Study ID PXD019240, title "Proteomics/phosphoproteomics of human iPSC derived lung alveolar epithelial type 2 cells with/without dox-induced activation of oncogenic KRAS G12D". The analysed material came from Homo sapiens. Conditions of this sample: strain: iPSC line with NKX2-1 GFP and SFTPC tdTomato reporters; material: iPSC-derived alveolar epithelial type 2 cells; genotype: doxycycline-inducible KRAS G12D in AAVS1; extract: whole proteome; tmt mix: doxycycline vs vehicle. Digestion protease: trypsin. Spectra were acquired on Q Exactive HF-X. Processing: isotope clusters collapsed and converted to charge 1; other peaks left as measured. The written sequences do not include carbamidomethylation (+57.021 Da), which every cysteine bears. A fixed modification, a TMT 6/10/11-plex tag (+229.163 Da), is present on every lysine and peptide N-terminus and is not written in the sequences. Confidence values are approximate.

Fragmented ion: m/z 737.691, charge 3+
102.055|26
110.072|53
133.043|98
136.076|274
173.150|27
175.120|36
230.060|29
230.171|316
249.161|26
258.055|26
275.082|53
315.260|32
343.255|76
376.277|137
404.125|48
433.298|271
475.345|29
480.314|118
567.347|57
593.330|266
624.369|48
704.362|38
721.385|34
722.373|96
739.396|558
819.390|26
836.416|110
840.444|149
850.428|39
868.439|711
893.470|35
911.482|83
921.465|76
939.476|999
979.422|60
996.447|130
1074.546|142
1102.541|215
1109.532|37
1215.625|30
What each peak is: y1 +K at 376.277, y2 +G at 433.298, y3 +C at 593.330, y4 +E at 722.373, y5 +N at 836.416, y6 +C at 996.447, y7 +I at 1109.532, b1 +I at 343.255, b2 +H at 480.314, b3 +S at 567.347, b4 +G at 624.369, b5 +D at 739.396, b6 +E at 868.439, b7 +A at 939.476, b8 +Y at 1102.541, b9 +I at 1215.625, y4-H2O at 704.362, y5-NH3 at 819.390, y6-NH3 at 979.422, b5-H2O at 721.385, b6-H2O at 850.428, b7-H2O at 921.465, a1 at 315.260, a6 at 840.444, a7 at 911.482, a8 at 1074.546, internal CN at 275.082, internal CNE at 404.125, imm(E) at 102.055, imm(H) at 110.072, imm(C(cam)) at 133.043, imm(Y) at 136.076, intact tag at 230.171
Top candidate: IHSGDEAYICNECGK
ID confidence: 99%
PTMs: only the fixed ones
Calculated monoisotopic mass: 2210.0502 Da
Share of listed intensity explained: 96%
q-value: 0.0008
Source protein: Zinc finger protein 397 (ZNF397, Q8NF99)
Location: 502-516
Organism: Homo sapiens
Neutral mass: 2210.051 Da